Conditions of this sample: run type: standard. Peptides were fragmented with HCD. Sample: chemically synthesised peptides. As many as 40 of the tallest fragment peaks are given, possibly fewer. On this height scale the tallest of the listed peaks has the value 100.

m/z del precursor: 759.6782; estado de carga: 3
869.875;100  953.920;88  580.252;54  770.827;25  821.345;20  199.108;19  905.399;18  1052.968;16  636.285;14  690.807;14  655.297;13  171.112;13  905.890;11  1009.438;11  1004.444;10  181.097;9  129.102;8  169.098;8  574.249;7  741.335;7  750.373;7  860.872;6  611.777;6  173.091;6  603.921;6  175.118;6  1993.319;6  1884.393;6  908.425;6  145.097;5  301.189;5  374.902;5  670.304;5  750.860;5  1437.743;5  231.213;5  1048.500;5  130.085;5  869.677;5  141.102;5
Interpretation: TAPTPAPTC[+57.0215]ASPSAAASSC[+57.0215]C[+57.0215]RR
Posterior probability: 0.99
Next best: n/a
Theoretical neutral mass: 2276.0096 Da
Precursor neutral mass: 2276.013 Da
Marked peaks: 141.102 [internal AP-CO]; 145.097 [a2+]; 169.098 [internal AP]; 171.112 [internal PT-CO]; 173.091 [b2+]; 175.118 [y1+]; 181.097 [internal PT-H2O]; 199.108 [internal PT]; 611.777 [y11++]; 655.297 [y12++]; 690.807 [y13++]; 770.827 [y14++]; 821.345 [y15++]; 860.872 [y16-H2O++]; 869.875 [y16++]; 905.399 [y17++]; 953.920 [y18++]; 1004.444 [y19++]; 1052.968 [y20++]